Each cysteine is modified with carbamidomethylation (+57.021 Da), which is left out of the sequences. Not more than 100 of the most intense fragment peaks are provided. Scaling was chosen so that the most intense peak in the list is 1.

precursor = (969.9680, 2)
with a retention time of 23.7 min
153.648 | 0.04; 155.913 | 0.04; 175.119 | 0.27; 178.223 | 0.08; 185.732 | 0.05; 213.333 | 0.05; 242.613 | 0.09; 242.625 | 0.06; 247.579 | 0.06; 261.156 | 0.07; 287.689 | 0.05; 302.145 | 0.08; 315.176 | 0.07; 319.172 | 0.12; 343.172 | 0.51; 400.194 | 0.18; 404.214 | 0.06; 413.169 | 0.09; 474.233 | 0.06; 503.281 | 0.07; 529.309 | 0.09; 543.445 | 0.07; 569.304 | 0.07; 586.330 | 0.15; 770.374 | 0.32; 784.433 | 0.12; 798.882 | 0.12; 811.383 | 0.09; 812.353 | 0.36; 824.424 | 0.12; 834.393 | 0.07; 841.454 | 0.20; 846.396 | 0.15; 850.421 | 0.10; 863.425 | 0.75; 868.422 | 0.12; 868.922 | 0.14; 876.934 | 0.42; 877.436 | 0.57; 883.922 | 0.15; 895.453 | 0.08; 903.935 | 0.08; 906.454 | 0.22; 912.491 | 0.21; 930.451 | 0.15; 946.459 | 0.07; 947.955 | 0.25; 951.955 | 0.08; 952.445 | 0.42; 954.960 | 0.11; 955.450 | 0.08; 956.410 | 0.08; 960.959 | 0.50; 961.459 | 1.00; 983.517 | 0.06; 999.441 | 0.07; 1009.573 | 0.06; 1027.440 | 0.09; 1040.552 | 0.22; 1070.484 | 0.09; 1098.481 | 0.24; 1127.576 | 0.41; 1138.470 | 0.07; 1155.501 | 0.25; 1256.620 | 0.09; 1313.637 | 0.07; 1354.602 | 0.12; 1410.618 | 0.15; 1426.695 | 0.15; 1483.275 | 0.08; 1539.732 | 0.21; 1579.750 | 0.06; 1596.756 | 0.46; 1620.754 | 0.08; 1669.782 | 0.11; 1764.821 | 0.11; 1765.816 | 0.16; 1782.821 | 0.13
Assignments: 175.119: y(1), 319.172: y(3), 529.309: y(5), 586.330: y(6), 784.433: y(8), 841.454: y(9), 912.491: y(10), 983.517: y(11), 1040.552: y(12), 1127.576: y(13), 1256.620: y(14), 1313.637: y(15), 1426.695: y(16), 1539.732: y(17), 770.374: y(17)++, 1596.756: y(18), 798.882: y(18)++, 876.934: y(19)++, 343.172: b(3), 400.194: b(4), 812.353: b(8), 956.410: b(10), 1027.440: b(11), 1098.481: b(12), 1155.501: b(13), 1410.618: b(16), 1620.754: b(18), 1764.821: b(20), 302.145: y(3)-NH3, 569.304: y(6)-NH3, 824.424: y(9)-NH3, 895.453: y(10)-NH3, 1579.750: y(18)-NH3, 868.422: y(19)-NH3++, 1138.470: b(13)-NH3, 315.176: a(3), 999.441: a(11), 1070.484: a(12), 960.959: precursor-H2O++, 961.459: precursor-NH3++, 413.169: int. P(ox)P(ox)GE, 868.922: y(19)-NH3++ M+1, 877.436: y(19)++ M+1, 1765.816: b(20) M+1
First choice: GERGP(ox)P(ox)GESGAAGPTGPIGSR, 0.90
Modified residues: oxidation on P5 and oxidation on P6 | Error: +1.2 ppm | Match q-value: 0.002 | Residues the ladder does not order: G1-E2, P14-T15, P17-I18, G19-S20

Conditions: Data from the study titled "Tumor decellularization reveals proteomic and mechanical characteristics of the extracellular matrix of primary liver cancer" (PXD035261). This sample is of Homo sapiens origin. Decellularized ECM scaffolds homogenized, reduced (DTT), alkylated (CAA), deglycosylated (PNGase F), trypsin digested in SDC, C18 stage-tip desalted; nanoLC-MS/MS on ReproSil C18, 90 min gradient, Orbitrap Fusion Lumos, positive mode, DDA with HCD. The proteins underwent trypsin digestion. Peptides were fragmented with HCD and the spectra were recorded on Orbitrap Fusion Lumos.